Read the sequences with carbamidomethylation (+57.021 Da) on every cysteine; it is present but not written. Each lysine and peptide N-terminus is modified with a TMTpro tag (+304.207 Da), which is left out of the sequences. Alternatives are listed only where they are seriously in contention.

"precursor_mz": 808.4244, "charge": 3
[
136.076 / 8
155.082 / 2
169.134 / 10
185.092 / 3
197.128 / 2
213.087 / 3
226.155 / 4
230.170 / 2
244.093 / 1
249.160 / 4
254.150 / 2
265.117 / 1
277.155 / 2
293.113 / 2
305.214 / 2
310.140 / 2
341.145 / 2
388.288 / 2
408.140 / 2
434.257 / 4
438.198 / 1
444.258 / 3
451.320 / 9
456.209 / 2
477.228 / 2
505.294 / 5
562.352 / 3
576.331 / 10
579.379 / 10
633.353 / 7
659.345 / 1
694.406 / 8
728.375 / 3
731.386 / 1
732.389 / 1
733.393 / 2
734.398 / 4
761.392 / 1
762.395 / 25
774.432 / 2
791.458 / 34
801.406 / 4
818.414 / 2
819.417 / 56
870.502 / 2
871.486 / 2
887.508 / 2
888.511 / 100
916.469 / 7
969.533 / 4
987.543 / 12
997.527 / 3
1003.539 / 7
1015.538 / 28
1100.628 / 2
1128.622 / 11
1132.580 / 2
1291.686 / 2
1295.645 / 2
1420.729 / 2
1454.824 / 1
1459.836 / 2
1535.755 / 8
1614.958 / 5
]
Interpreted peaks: 451.32: y1+, 579.38: y2+, 694.41: y3+, 791.46: y4+, 888.51: y5+, 1003.54: y6+, 1132.58: y7+, 1295.65: y8+, 434.26: b1+, 505.29: b2+, 576.33: b3+, 633.35: b4+, 762.40: b5+, 819.42: b6+, 916.47: b7+, 1015.54: b8+, 1128.62: b9+, 1291.69: b10+, 1420.73: b11+, 1535.76: b12+, 562.35: y2-NH3+, 774.43: y4-NH3+, 870.50: y5-H2O+, 871.49: y5-NH3+, 801.41: b6-H2O+, 997.53: b8-H2O+, 734.40: a5+, 987.54: a8+, 1100.63: a9+, 155.08: int GP, 169.13: int PV-CO, 185.09: int DP-CO, 197.13: int PV, 213.09: int DP, 244.09: int DQ, 249.16: int LY-CO, 254.15: int GPV, 265.12: int YE-CO, 277.16: int LY, 293.11: int YE, 310.14: int DPP, 341.15: int PDQ, 408.14: int YED, 438.20: int PPDQ, 136.08: imm. Y, 305.21: whole tag
Leading candidate: EAAGEGPVLYEDPPDQK (0.99)
PTMs: only the fixed ones
Elemental formula: C95[13C]14H169N21[15N]4O36
Error: +0.0 ppm
Matched intensity: 91%
Bonds covered: 16 of 16
Source protein: DNA repair nuclease/redox regulator APEX1 (Apex1, P43138)
Observed mass: 2422.251 Da
Order not fixed by the main ion series: none

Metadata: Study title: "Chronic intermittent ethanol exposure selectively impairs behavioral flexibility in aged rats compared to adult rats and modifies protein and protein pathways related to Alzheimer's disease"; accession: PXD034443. The material is from Rattus norvegicus. Recorded for this sample: material: hippocampus; time: young adult (8 weeks old at start); tmt mix: ethanol gavage and water gavage rats; fraction: 9. Cleaved with trypsin. Instrument: Q Exactive HF.